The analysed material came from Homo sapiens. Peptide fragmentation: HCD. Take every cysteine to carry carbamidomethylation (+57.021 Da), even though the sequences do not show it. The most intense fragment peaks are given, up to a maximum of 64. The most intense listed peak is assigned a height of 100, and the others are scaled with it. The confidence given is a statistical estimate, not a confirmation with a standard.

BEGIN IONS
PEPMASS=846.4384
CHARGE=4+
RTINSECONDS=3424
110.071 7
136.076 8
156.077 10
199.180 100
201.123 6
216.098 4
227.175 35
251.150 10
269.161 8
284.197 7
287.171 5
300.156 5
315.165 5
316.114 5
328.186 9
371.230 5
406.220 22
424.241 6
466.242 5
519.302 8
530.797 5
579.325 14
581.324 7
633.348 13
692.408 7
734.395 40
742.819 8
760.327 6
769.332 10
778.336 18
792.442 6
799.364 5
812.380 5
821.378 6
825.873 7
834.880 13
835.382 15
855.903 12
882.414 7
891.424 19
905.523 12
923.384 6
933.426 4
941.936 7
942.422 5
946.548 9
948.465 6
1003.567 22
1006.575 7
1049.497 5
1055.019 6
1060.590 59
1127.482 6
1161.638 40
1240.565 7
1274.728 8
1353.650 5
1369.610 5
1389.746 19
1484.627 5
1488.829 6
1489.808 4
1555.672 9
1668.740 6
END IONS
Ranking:
- LLGSYSDLHYGFLEDALVDLTGGVITNIHLH | 99%
Modifications: none
Error: -0.0 ppm
Matched intensity: 71%
Species: Homo sapiens
Neutral mass: 3381.724 Da
Order not fixed by the main ion series: Y5-F12, L13-D15
Identified fragments: 199.180 -> a2, 1060.590 -> y10, 734.395 -> y6, 1161.638 -> y11, 227.175 -> b2, 406.220 -> y3, 1003.567 -> y9, 891.424 -> b16 2+, 1389.746 -> y13, 633.348 -> y5, 855.903 -> b15 2+, 156.077 -> y1, 251.150 -> y2-H2O, 328.186 -> int. LVD, 946.548 -> y8, 519.302 -> y4, 1274.728 -> y12, 136.076 -> y3 3+, 269.161 -> y2, 581.324 -> y11 2+, 882.414 -> b16-H2O 2+, 284.197 -> b3, 110.071 -> imm. H, 792.442 -> y15-H2O 2+, 1488.829 -> y14, 424.241 -> y7 2+, 1055.019 -> b19 2+, 466.242 -> int. TNIH, 371.230 -> b4, 1353.650 -> b12, 530.797 -> y10 2+, 316.114 -> int. EDA, 315.165 -> int. TGGV, 300.156 -> int. DAL, 216.098 -> int. TN